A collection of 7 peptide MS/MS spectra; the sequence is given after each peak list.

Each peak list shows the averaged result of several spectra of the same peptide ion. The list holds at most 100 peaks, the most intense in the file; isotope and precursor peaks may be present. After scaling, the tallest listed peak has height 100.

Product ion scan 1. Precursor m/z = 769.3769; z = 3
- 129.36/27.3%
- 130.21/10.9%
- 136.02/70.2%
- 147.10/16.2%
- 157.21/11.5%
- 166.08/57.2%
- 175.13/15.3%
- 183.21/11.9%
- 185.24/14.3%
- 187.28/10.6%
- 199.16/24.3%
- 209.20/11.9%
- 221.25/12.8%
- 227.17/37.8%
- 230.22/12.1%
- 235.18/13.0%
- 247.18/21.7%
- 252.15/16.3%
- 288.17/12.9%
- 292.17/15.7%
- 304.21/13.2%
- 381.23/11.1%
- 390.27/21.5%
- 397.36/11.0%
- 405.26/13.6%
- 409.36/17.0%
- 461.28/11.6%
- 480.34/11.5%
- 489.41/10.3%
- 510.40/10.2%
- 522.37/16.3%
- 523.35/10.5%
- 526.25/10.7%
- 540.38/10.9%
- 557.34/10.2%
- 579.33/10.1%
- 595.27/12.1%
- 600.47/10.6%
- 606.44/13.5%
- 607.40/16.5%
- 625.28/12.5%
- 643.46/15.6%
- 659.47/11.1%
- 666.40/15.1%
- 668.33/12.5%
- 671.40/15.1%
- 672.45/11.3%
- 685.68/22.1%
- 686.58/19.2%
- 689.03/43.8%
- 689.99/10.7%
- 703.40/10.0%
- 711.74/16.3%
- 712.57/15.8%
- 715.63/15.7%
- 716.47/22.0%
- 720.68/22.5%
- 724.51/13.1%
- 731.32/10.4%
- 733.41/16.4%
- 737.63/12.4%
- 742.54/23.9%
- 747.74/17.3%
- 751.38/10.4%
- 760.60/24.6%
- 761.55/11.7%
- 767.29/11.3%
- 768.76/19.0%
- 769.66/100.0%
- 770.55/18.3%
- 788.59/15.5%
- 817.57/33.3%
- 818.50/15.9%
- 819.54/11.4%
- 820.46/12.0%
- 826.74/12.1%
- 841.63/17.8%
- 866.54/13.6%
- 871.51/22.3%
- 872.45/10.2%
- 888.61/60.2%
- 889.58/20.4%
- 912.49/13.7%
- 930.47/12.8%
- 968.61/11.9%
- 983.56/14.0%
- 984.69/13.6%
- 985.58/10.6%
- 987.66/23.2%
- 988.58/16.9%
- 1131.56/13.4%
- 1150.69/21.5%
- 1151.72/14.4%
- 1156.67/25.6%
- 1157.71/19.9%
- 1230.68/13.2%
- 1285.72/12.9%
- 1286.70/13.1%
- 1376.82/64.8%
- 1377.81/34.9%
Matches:
#1 VM(ox)GTYGYAAPEYVATGHLYVK, probability 0.99
Elemental formula: C107H156N24O31S | Intensity explained: 38% | Cleavages seen: 15 of 20
Peak labels: {"136.02": "immonium Y", "147.10": "y1", "247.18": "b2", "304.21": "b3", "405.26": "b4", "409.36": "y3", "522.37": "y4", "540.38": "a5", "625.28": "b6", "659.47": "y5", "689.03": "y12^2+", "716.47": "y6", "724.51": "y13^2+", "817.57": "y7", "818.50": "y7 13C", "841.63": "y15^2+", "871.51": "y8-NH3", "872.45": "y8-NH3 13C", "888.61": "y8", "889.58": "y8 13C", "912.49": "b9-H2O", "930.47": "b9", "987.66": "y9", "988.58": "y9 13C", "1150.69": "y10", "1151.72": "y10 13C", "1156.67": "b11", "1157.71": "b11 13C", "1376.82": "y12", "1377.81": "y12 13C"}

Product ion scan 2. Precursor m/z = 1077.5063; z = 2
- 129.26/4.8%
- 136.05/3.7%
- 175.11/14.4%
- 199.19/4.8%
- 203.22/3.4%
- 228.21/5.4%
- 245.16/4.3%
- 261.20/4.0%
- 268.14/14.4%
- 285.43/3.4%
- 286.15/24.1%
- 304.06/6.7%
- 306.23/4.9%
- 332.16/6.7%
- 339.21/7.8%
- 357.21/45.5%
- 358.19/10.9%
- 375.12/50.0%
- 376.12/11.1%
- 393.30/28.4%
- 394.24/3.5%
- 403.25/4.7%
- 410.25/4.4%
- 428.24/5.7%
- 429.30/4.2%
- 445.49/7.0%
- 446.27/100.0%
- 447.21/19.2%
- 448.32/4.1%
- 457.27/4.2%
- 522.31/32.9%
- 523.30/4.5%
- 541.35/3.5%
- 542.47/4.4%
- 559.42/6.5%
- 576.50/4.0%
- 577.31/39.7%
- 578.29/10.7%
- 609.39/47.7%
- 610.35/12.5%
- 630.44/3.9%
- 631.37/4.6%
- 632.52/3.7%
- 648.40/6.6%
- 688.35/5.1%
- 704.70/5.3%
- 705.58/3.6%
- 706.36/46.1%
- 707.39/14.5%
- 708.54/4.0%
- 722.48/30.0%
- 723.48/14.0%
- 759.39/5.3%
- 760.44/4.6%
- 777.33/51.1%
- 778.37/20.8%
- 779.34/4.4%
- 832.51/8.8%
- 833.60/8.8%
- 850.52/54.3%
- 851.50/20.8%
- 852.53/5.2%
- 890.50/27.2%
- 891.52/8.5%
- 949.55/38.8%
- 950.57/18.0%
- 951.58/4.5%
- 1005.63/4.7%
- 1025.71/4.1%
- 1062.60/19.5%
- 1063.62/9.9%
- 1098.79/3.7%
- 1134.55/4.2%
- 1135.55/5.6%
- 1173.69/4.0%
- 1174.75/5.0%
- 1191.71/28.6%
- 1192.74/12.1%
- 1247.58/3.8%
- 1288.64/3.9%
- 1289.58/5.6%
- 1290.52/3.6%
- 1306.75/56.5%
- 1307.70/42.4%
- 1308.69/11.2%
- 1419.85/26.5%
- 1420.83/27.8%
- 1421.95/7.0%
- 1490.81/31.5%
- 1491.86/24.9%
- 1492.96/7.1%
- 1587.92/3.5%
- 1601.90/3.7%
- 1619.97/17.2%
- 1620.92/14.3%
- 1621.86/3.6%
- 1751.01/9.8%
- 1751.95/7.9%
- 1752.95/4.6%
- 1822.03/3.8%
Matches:
#1 SSSAAMEAIDELVQLSESMR, probability 0.98
Elemental formula: C87H148N24O35S2 | Intensity explained: 48% | Cleavages seen: 15 of 19
Peak labels: {"175.11": "b2 or y1", "245.16": "b3-NH3", "306.23": "y2", "393.30": "y3", "394.24": "y3 13C", "522.31": "y4", "523.30": "y4 13C", "609.39": "y5", "610.35": "y5 13C", "722.48": "y6", "723.48": "y6 13C", "832.51": "y7-H2O", "850.52": "y7", "851.50": "y7 13C", "949.55": "y8", "950.57": "y8 13C", "1062.60": "y9", "1063.62": "y9 13C", "1173.69": "y10-H2O", "1174.75": "y10-NH3", "1191.71": "y10", "1192.74": "y10 13C", "1288.64": "y11-H2O", "1306.75": "y11", "1307.70": "y11 13C", "1419.85": "y12", "1420.83": "y12 13C", "1490.81": "y13", "1491.86": "y13 13C", "1601.90": "y14-H2O", "1619.97": "y14", "1620.92": "y14 13C", "1751.01": "y15", "1751.95": "y15 13C", "1822.03": "y16"}

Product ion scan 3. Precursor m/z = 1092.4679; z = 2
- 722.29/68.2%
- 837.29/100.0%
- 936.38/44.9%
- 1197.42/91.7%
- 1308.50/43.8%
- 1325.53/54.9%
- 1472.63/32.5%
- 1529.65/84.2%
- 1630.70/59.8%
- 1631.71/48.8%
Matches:
#1 STTTYTGFQC(cam)TVDEETSEK, probability 0.90
Elemental formula: C90H138N22O39S | Intensity explained: 100% | Cleavages seen: 8 of 18
Peak labels: {"722.29": "y6", "837.29": "y7", "936.38": "y8", "1197.42": "y10", "1308.50": "y11-NH3", "1325.53": "y11", "1472.63": "y12", "1529.65": "y13", "1630.70": "y14", "1631.71": "y14 13C"}

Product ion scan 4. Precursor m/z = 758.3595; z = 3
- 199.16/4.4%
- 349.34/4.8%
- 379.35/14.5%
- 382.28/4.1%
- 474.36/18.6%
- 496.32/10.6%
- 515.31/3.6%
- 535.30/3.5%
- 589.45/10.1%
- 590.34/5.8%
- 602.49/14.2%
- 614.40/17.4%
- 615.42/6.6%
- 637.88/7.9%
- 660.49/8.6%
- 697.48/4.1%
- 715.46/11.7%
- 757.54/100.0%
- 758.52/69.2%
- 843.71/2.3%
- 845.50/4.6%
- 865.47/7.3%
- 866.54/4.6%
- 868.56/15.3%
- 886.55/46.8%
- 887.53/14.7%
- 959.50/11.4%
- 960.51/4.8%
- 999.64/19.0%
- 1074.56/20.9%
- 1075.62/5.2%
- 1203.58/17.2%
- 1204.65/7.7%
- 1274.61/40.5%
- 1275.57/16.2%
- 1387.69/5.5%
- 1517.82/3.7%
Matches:
#1 RGSNQATEDDEAIEPADVLSR, probability 0.99
Elemental formula: C91H149N29O39 | Intensity explained: 62% | Cleavages seen: 10 of 20
Peak labels: {"199.16": "b4-H2O^2+", "349.34": "b7-H2O^2+", "379.35": "y7^2+", "474.36": "y4", "515.31": "a5", "589.45": "y5", "602.49": "b11^2+", "614.40": "b6", "615.42": "b6 13C", "637.88": "b12^2+", "660.49": "y6", "697.48": "b7-H2O", "715.46": "b7 or y13^2+", "868.56": "y8-H2O", "886.55": "y8", "887.53": "y8 13C", "959.50": "b9", "960.51": "b9 13C", "999.64": "y9", "1074.56": "b10", "1075.62": "b10 13C", "1203.58": "b11", "1204.65": "b11 13C", "1274.61": "b12", "1275.57": "b12 13C", "1387.69": "b13"}

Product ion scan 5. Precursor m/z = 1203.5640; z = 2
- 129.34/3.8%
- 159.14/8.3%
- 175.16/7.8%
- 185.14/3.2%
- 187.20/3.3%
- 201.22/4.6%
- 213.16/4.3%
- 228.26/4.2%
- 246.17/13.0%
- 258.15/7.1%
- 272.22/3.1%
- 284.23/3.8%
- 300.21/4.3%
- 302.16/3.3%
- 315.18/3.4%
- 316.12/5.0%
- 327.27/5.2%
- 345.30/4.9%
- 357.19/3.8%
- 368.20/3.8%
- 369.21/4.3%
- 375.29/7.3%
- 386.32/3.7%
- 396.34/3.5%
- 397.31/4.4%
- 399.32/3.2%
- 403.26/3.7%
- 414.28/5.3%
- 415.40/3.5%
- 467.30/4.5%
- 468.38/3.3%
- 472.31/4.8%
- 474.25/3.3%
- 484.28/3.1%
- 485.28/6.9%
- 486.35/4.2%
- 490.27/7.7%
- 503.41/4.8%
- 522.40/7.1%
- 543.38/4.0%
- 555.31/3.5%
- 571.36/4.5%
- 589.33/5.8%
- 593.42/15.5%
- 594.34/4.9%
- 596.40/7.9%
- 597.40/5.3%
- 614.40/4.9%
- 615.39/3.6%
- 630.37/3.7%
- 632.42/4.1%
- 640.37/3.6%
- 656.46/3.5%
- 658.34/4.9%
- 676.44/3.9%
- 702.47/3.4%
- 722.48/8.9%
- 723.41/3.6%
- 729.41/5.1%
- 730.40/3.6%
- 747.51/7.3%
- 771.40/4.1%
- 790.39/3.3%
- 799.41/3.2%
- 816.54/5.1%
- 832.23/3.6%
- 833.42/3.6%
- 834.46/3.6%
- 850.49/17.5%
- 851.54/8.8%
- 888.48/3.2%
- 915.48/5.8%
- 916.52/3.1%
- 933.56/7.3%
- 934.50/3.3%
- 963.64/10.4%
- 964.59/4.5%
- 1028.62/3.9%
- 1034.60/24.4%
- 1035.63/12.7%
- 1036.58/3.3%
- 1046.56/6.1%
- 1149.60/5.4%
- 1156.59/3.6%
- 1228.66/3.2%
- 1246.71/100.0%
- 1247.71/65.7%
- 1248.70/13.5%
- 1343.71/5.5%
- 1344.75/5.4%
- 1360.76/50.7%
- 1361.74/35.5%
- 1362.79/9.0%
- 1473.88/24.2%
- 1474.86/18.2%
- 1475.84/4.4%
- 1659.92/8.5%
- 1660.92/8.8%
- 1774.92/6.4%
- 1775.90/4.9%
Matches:
#1 SAVSSAEDWLNPDAIQEAFEAR, probability 0.99
Elemental formula: C104H156N28O38 | Intensity explained: 70% | Cleavages seen: 18 of 21
Peak labels: {"175.16": "y1", "228.26": "y2-H2O", "246.17": "y2", "258.15": "b3", "327.27": "b4-H2O", "345.30": "b4", "357.19": "y3-H2O", "375.29": "y3", "414.28": "b5-H2O", "485.28": "b6-H2O", "503.41": "b6", "522.40": "y4", "593.42": "y5", "594.34": "y5 13C", "614.40": "b7-H2O", "632.42": "b7", "722.48": "y6", "723.41": "y6 13C", "729.41": "b8-H2O", "747.51": "b8", "850.49": "y7", "851.54": "y7 13C", "915.48": "b9-H2O", "933.56": "b9", "934.50": "b9 13C", "963.64": "y8", "964.59": "y8 13C", "1028.62": "b10-H2O", "1034.60": "y9", "1035.63": "y9 13C", "1046.56": "b10", "1149.60": "y10", "1228.66": "y11-H2O", "1246.71": "y11", "1247.71": "y11 13C", "1343.71": "y12-NH3", "1360.76": "y12", "1361.74": "y12 13C", "1473.88": "y13", "1474.86": "y13 13C", "1659.92": "y14", "1660.92": "y14 13C", "1774.92": "y15", "1775.90": "y15 13C"}

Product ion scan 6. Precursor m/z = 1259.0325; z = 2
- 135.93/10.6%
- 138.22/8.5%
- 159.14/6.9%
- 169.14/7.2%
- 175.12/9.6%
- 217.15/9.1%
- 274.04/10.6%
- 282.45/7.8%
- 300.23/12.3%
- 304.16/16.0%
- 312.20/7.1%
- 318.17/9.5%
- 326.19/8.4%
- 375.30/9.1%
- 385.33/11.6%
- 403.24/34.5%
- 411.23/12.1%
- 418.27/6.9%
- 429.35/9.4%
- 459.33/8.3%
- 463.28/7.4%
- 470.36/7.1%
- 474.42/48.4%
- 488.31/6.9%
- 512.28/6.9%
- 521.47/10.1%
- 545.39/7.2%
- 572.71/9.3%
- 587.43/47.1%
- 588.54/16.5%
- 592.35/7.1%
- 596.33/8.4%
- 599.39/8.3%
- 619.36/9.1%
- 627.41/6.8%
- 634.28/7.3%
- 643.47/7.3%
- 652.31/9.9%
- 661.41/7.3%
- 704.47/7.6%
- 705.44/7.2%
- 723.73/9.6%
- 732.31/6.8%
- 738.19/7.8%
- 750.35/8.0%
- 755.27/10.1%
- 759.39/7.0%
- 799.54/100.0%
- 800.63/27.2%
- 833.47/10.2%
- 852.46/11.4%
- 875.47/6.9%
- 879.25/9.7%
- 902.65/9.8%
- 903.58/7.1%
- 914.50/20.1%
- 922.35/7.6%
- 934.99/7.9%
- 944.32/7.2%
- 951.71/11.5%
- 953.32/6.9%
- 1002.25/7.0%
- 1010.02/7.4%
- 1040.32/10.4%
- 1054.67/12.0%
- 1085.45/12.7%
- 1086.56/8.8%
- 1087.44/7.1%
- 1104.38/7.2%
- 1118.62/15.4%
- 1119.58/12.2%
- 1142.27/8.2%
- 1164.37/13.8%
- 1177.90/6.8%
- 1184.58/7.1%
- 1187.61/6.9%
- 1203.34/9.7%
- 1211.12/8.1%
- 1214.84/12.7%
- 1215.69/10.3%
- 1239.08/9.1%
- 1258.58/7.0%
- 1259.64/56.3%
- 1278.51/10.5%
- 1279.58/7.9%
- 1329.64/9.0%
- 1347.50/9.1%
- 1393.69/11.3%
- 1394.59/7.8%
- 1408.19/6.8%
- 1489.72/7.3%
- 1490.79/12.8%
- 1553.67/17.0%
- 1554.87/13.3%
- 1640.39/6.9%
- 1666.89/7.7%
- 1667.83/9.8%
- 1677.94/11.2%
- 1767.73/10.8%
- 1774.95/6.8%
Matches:
#1 SEGEIYATLC(cam)DC(cam)GM(ox)DPDIAVER, probability 0.99
Elemental formula: C102H161N27O41S3 | Intensity explained: 44% | Cleavages seen: 14 of 21
Peak labels: {"175.12": "y1", "217.15": "b2", "274.04": "b3", "304.16": "y2", "375.30": "a4", "385.33": "y3-H2O or b4-H2O", "403.24": "b4 or y3", "474.42": "y4", "488.31": "a5", "587.43": "y5", "588.54": "y5 13C", "661.41": "b6-H2O", "732.31": "b7-H2O", "750.35": "b7", "799.54": "y7", "800.63": "y7 13C", "833.47": "b8-H2O", "875.47": "y15-H2O^2+", "914.50": "y8", "1118.62": "y10", "1119.58": "y10 13C", "1278.51": "y11", "1279.58": "y11 13C", "1393.69": "y12", "1394.59": "y12 13C", "1553.67": "y13", "1666.89": "y14", "1667.83": "y14 13C", "1767.73": "y15"}

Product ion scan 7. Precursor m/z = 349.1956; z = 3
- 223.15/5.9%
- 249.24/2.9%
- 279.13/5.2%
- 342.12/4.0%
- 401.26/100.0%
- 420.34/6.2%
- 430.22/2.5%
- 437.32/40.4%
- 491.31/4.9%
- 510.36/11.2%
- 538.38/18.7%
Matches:
#1 RMLHAVYR, probability 0.90
Elemental formula: C46H76N16O10S | Intensity explained: 90% | Cleavages seen: 3 of 7
Peak labels: {"401.26": "b3", "420.34": "y3-NH3", "437.32": "y3", "491.31": "y4-NH3", "510.36": "a4", "538.38": "b4"}

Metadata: Organism of origin: Zea mays. The data were collected using HCD fragmentation. Expect fragment mass errors of up to 0.5 m/z.